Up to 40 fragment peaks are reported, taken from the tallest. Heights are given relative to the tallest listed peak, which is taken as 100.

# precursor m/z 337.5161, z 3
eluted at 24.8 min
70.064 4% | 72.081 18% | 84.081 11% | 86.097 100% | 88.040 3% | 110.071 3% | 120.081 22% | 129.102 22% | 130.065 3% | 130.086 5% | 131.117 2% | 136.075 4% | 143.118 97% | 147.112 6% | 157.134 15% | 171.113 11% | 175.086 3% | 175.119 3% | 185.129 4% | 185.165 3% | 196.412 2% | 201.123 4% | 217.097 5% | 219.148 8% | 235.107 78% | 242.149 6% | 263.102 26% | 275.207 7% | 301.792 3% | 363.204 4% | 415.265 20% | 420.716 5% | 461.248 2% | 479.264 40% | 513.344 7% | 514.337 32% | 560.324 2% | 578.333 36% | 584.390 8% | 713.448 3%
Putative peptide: GLDFVGM[+15.9949]KK - 0.99
Molecular formula: C45H75N11O13S; Monoisotopic mass: 1009.5267 Da; Error: -0.2 ppm; Intensity explained: 85%; Cleavages seen: 6 of 8; Observed mass: 1009.526 Da; Stretches of unproven order: G1-L2, G6-M7
Peaks accounted for: imm V 72.081; imm K-NH3 84.081; imm L/I 86.097; imm D 88.040; imm F 120.081; y1-H2O 129.102; y1-NH3 130.086; a2 143.118; y1 147.112; b2 171.113; internal DF-CO 235.107; internal DF 263.102; y2 275.207; y6^2 363.204; y4-CH4SO 415.265; y7^2 420.716; y4 479.264; y5-CH4SO 514.337; y5 578.333

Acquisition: The sample was obtained from Sordaria macrospora. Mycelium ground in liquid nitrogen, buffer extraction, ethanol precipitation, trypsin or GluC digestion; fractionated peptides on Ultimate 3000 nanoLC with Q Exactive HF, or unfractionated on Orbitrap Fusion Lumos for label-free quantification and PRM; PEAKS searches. Sample details: strain: R19027 (wild type); genotype: wild type; genome: PRJNA391581; material: mycelium; time: 7 days; medium: BMM liquid medium; method: trypsin digestion, pH 8. The sample was digested using trypsin.